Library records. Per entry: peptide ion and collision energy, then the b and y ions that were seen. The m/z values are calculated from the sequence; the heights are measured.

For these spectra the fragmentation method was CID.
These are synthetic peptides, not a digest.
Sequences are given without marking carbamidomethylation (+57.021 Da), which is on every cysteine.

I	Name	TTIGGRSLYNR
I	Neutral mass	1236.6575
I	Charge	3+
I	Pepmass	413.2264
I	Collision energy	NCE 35
m/z height Ion
145.0846 1 y2++
175.1190 5 y1+
203.1026 10 b2+
226.6162 1 y3++
283.1583 1 y4++
289.1619 1 y2+
293.6690 1 b6++
316.1867 1 b3+
337.1850 1 b7++
373.2082 1 b4+
404.7249 1 y6++
430.2296 1 b5+
433.2356 4 y7++
452.2252 1 y3+
461.7463 37 y8++
475.2587 1 b9++
518.2883 100 y9++
532.2802 1 b10++
565.3093 1 y4+
568.8122 4 y10++
586.3307 1 b6+
652.3413 1 y5+
673.3628 1 b7+
786.4468 1 b8+
865.4639 1 y7+
//

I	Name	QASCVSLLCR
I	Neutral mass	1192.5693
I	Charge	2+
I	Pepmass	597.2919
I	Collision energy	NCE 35
m/z height Ion
175.1190 2 y1+
200.1030 6 b2+
287.1350 3 b3+
335.1496 40 y2+
374.2127 3 y6++
448.2337 35 y3+
454.2281 5 y7++
497.7440 7 y8++
533.2626 4 y9++
546.2341 16 b5+
561.3177 33 y4+
633.2661 2 b6+
648.3497 100 y5+
747.4182 28 y6+
859.4342 5 b8+
907.4488 10 y7+
994.4808 18 y8+
1019.4648 7 b9+
1065.5179 3 y9+
//

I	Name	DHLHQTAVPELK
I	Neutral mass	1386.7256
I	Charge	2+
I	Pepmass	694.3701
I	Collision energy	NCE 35
m/z height Ion
253.0931 16 b2+
260.1969 22 y2+
366.1772 21 b3+
379.2263 1 y7++
389.2395 2 y3+
402.1934 1 b7++
443.2556 1 y8++
486.2922 99 y4+
500.2540 2 b9++
503.2361 13 b4+
564.7753 7 b10++
568.3271 9 y10++
585.3607 10 y5+
621.3173 7 b11++
631.2947 14 b5+
636.8566 68 y11++
656.3978 7 y6+
732.3423 6 b6+
757.4454 20 y7+
803.3795 14 b7+
885.5040 25 y8+
902.4479 100 b8+
999.5007 2 b9+
1022.5629 43 y9+
1128.5432 19 b10+
1135.6470 17 y10+
1241.6273 6 b11+
//

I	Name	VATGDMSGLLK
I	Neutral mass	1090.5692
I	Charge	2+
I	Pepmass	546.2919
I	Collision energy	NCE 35
m/z height Ion
171.1128 14 b2+
259.1708 1 y5++
260.1969 7 y2+
272.1605 9 b3+
329.1819 2 b4+
373.2809 2 y3+
382.2046 1 y7++
410.7153 1 y8++
430.3024 7 y4+
444.2089 6 b5+
461.2391 84 y9++
496.7577 10 y10++
517.3344 16 y5+
575.2494 3 b6+
648.3749 15 y6+
662.2814 2 b7+
719.3029 1 b8+
763.4019 16 y7+
820.4233 32 y8+
832.3869 5 b9+
921.4710 100 y9+
945.4710 7 b10+
992.5081 8 y10+
//

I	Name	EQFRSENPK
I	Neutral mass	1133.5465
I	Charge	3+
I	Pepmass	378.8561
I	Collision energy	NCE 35
m/z height Ion
122.5864 1 y2++
147.1128 17 y1+
244.1292 12 y4++
244.1656 12 y2+
258.1085 8 b2+
281.1426 3 b4++
287.6452 8 y5++
358.2085 100 y3+
389.1799 8 b6++
405.1768 11 b3+
439.2299 20 y7++
446.2014 24 b7++
487.2511 10 y4+
494.7278 34 b8++
503.2592 39 y8++
561.2780 1 b4+
574.2831 3 y5+
648.3100 2 b5+
730.3842 1 y6+
877.4526 1 y7+
891.3955 1 b7+
//

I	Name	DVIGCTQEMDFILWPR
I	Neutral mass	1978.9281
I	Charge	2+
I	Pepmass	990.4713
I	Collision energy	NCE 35
m/z height Ion
328.1867 2 b3+
385.2082 2 b4+
458.2510 96 y3+
539.2811 1 y8++
545.2388 4 b5+
571.3351 61 y4+
603.8024 1 y9++
646.2865 3 b6+
667.8317 1 y10++
684.4191 31 y5+
718.3556 1 y11++
774.3451 5 b7+
798.3709 2 y12++
826.8816 17 y13++
831.4875 23 y6+
883.4236 54 y14++
903.3876 13 b8+
932.9579 1 y15++
946.5145 31 y7+
1034.4281 13 b9+
1077.5551 29 y8+
1149.4551 14 b10+
1206.5975 26 y9+
1296.5236 20 b11+
1334.6561 18 y10+
1409.6075 44 b12+
1435.7039 19 y11+
1522.6917 79 b13+
1595.7345 8 y12+
1652.7560 13 y13+
1708.7710 100 b14+
1765.8400 1 y14+
1805.8237 1 b15+
//

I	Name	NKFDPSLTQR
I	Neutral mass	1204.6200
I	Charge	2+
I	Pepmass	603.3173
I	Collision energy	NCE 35
m/z height Ion
175.1190 1 y1+
243.1452 11 b2+
303.1775 1 y2+
345.1663 1 b6++
390.2136 16 b3+
404.2252 3 y3+
408.7141 1 y7++
482.2484 1 y8++
505.2405 51 b4+
517.3093 1 y4+
546.2958 21 y9++
689.3253 1 b6+
701.3940 100 y6+
802.4094 2 b7+
816.4210 41 y7+
903.4570 1 b8+
963.4894 58 y8+
1031.5156 1 b9+
1091.5844 1 y9+
//

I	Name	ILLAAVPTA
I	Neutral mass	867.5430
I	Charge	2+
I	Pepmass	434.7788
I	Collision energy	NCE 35
m/z height Ion
191.1026 2 y2+
227.1754 11 b2+
288.1554 79 y3+
340.2595 8 b3+
387.2238 40 y4+
411.2966 10 b4+
458.2609 3 y5+
482.3337 57 b5+
529.2980 3 y6+
581.4021 100 b6+
642.3821 10 y7+
678.4549 1 b7+
755.4662 1 y8+
779.5026 6 b8+
//

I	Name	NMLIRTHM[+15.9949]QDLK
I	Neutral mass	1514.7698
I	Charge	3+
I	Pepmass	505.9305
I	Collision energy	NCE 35
m/z height Ion
147.1128 1 y1+
188.1155 1 y3++
246.0907 6 b2+
252.1448 1 y4++
260.1969 31 y2+
359.1747 7 b3+
375.2238 1 y3+
394.1920 1 y6++
433.7369 1 b7++
444.7158 1 y7++
472.2588 1 b4+
507.2546 1 b8++
522.7664 5 y8++
571.2839 1 b9++
579.3084 17 y9++
628.3599 1 b5+
628.7974 100 b10++
635.8505 72 y10++
650.3178 1 y5+
685.3394 4 b11++
701.3707 4 y11++
729.4076 1 b6+
787.3767 1 y6+
866.4665 1 b7+
888.4244 1 y7+
1013.5019 1 b8+
//